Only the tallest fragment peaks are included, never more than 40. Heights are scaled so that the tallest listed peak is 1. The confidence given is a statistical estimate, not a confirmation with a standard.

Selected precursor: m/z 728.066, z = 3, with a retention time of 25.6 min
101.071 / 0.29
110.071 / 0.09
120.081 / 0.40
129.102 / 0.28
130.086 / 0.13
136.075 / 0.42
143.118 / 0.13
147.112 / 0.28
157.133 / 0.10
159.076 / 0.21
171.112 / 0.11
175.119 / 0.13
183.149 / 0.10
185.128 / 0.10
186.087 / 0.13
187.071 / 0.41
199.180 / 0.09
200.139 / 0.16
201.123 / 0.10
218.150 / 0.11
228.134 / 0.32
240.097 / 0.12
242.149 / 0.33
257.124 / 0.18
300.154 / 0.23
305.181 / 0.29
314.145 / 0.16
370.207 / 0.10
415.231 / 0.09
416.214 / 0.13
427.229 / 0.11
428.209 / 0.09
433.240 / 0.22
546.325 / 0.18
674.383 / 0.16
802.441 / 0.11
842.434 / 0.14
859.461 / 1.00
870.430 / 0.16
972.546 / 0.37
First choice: DALQQSVGALNLLGQQIQSAK 99%
Calculated mass: 2181.1753 Da
Bond coverage: 13 of 20
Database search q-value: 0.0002
Residues the ladder does not order: D1-A2, Q5-A9, L10-L12
Peaks accounted for: y1 = 147.112, y2 = 218.150, y3 = 305.181, y4 = 433.240, y5 = 546.325, y6 = 674.383, y7 = 802.441, y8 = 859.461, y9 = 972.546, b2 = 187.071, b3 = 300.154, b4 = 428.209, b9 = 870.430, y1-H2O = 129.102, y1-NH3 = 130.086, y2-H2O = 200.139, y2-NH3 = 201.123, y4-H2O = 415.231, y4-NH3 = 416.214, y8-NH3 = 842.434, a2 = 159.076, LG-CO internal = 143.118, AL-CO internal = 157.133, LG internal = 171.112, AL internal = 185.128, GQ internal = 186.087, LN internal = 228.134, LQ internal = 242.149, QQ internal = 257.124, GQQ internal = 314.145, LQQ internal = 370.207, LGQQ internal = 427.229, Imm-Q = 101.071

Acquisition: The peptides result from digestion with trypsin. Setup: Q Exactive HF, HCD.